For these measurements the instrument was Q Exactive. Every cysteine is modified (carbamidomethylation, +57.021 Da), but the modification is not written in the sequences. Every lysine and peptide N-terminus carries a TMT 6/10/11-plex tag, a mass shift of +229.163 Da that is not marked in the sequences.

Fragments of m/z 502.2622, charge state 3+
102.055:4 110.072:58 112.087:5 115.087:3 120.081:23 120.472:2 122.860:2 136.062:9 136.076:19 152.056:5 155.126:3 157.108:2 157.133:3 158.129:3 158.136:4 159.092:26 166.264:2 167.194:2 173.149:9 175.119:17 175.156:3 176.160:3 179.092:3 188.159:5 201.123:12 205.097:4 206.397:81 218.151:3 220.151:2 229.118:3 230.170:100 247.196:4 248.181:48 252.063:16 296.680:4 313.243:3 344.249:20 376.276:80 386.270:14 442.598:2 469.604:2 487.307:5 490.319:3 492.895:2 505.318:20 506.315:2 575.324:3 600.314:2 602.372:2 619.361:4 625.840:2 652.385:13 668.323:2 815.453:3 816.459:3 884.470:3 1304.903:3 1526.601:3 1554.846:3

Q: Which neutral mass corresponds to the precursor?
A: 1503.765 Da; that is (m/z − 1.00728) times 3.

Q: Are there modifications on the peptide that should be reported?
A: Yep: phosphorylation on S3.

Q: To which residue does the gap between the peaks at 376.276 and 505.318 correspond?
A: The two peaks differ by 129.042; this matches glutamate (E), residue mass 129.043.

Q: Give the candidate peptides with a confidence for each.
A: RHS[Phospho]YFEK (99%)

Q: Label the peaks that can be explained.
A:
- 102.055: immonium E
- 110.072: immonium H
- 112.087: immonium R-NH3
- 120.081: immonium F
- 136.076: immonium Y
- 230.170: cleaved tag
- 296.680: b3-H3PO4^2+
- 376.276: y1
- 386.270: b1
- 469.604: p-H3PO4^3+
- 487.307: y2-H2O
- 505.318: y2
- 506.315: y2 13C
- 652.385: y3
- 815.453: y4
- 884.470: y5-H3PO4

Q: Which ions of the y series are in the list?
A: y1, y2, y3 and y4.

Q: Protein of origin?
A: Protein Red (IK, Q13123), residues 380 to 386.

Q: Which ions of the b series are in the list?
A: b1.